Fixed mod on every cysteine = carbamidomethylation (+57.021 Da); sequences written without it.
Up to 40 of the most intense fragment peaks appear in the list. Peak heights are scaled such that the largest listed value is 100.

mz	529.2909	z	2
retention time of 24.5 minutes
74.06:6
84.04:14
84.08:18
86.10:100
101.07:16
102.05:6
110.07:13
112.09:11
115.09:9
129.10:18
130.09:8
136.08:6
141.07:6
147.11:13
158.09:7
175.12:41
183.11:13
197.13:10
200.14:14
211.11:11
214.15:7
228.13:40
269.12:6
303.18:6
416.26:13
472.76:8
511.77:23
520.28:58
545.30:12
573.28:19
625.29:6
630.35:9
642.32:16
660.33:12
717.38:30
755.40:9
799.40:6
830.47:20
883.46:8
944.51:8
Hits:
  QLRDEIQR: secure
Formula: C43H76N16O15
Theoretical neutral mass: 1056.5676 Da
Share of listed intensity explained: 53%
Bond coverage: 5 of 7
Protein's organism: Sparus aurata
Precursor neutral mass: 1056.567 Da
Peak labels:
y1: 175.12
y2: 303.18
y3: 416.26
y4: 545.30
y5: 660.33
b5: 642.32
b6: 755.40
b7: 883.46
y1-NH3: 158.09
y6-NH3: 799.40
b5-NH3: 625.29
a1: 101.07
a2: 214.15
parent-H2O++: 520.28
immonium E-H2O: 84.04
immonium L/I: 86.10
immonium E: 102.05
immonium R-NH3: 112.09

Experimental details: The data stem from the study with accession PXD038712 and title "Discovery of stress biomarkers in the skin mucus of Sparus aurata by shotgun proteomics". Sample species: Sparus aurata. The sample: material: skin mucus; treatment: hypoxia. Digestion enzyme: trypsin. Note that the instrument was Q Exactive.